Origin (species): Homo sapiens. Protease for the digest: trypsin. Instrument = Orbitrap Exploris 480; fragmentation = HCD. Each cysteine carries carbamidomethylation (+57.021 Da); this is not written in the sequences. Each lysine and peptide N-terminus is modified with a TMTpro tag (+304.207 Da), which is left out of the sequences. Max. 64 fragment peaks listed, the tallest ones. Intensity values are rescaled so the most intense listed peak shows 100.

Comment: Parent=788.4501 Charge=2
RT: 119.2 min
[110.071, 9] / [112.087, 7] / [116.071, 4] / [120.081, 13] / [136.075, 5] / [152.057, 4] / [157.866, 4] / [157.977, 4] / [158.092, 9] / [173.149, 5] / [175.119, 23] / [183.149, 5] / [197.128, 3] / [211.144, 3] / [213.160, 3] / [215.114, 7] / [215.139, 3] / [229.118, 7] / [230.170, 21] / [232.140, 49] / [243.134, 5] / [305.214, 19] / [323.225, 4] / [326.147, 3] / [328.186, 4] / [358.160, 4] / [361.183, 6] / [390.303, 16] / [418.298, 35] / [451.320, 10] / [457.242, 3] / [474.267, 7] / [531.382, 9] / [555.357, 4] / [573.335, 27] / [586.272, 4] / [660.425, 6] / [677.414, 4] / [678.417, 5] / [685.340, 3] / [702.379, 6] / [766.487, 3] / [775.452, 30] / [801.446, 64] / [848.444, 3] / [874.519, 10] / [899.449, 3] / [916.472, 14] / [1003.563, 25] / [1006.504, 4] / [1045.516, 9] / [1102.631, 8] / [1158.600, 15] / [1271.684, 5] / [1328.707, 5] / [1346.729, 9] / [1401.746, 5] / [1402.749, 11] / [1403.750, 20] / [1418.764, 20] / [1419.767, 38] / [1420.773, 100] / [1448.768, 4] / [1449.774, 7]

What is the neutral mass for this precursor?
Result 1574.886 Da; calc: (m/z − 1.00728) × 2.

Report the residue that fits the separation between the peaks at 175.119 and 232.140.
Difference 57.021, in line with glycine (G) (residue mass 57.021).

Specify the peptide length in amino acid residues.
It contains 11 residues.

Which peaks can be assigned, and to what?
801.446	y(7)
232.140	y(2)
418.298	b(1)
775.452	b(4)
573.335	y(5)
1003.563	b(6)
175.119	y(1)
305.214	intact tag
390.303	a(1)
1158.600	y(10)
916.472	y(8)
874.519	b(5)
158.092	y(1)-NH3
1045.516	y(9)
531.382	b(2)
1102.631	b(7)
474.267	y(4)
112.087	imm R-NH3
229.118	internal VE
215.114	y(2)-NH3
702.379	y(6)
660.425	b(3)
361.183	y(3)
243.134	internal LE
328.186	internal VEV
358.160	internal LED
899.449	y(8)-NH3
457.242	y(4)-NH3
213.160	internal VL
215.139	internal LE-CO

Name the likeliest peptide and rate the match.
LLEDVEVLEGR
Reliability: 99%

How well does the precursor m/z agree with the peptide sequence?
Error in ppm: +1.0 (calculated m/z 788.4493).

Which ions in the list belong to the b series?
b1, b2, b3, b4, b5, b6 and b7.

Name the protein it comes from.
Striated muscle preferentially expressed protein kinase (SPEG, Q15772), residues 1069 to 1079.

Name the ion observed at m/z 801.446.
The signal at m/z 801.446 is annotated y(7): the last 7 residues (VEVLEGR), charge 1+.